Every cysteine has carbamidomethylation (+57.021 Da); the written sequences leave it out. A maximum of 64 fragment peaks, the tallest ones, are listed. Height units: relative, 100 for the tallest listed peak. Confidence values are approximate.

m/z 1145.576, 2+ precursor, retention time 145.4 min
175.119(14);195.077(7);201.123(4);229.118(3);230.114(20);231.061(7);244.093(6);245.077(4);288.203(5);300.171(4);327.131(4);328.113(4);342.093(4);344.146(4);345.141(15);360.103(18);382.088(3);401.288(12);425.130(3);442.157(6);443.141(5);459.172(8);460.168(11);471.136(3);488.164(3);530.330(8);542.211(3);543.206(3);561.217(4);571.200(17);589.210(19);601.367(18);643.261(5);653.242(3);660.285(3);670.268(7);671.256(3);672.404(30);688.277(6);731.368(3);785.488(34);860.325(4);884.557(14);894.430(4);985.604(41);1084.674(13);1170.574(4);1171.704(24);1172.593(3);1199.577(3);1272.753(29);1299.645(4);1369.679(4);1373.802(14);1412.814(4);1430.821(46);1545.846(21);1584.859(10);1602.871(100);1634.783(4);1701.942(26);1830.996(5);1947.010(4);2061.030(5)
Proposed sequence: TQDDEVGDGTTSVTVLAAELLR, 0.99
Modifications: none | Formula: C95H160N26O39 | Theoretical neutral mass: 2289.1336 Da | Taxon: Dicentrarchus labrax | Measured neutral mass: 2289.137 Da
Ions assigned: [(175.119, "y1"), (201.123, "int VT"), (229.118, "int EV"), (230.114, "b2"), (231.061, "int DD"), (244.093, "int QD"), (245.077, "int DE"), (288.203, "y2"), (327.131, "b3-H2O"), (328.113, "b3-NH3"), (342.093, "int DDE-H2O"), (344.146, "int DEV"), (345.141, "b3"), (360.103, "int DDE"), (401.288, "y3"), (442.157, "b4-H2O"), (443.141, "b4-NH3"), (459.172, "int DDEV"), (460.168, "b4"), (488.164, "int QDDE"), (530.330, "y4"), (561.217, "a5"), (571.200, "b5-H2O"), (589.210, "b5"), (601.367, "y5"), (660.285, "a6"), (670.268, "b6-H2O"), (671.256, "b6-NH3"), (672.404, "y6"), (688.277, "b6"), (785.488, "y7"), (860.325, "b8"), (884.557, "y8"), (985.604, "y9"), (1084.674, "y10"), (1171.704, "y11"), (1272.753, "y12"), (1373.802, "y13"), (1412.814, "y14-H2O"), (1430.821, "y14"), (1545.846, "y15"), (1584.859, "y16-H2O"), (1602.871, "y16"), (1701.942, "y17"), (1830.996, "y18"), (2061.030, "y20")]

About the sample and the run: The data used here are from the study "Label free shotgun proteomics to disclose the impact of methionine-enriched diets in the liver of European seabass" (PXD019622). Organism: Dicentrarchus labrax. Experimental condition: material: liver; time: 85 days of feeding. Digestion protease: trypsin. The experiment used Q Exactive as its mass spectrometer.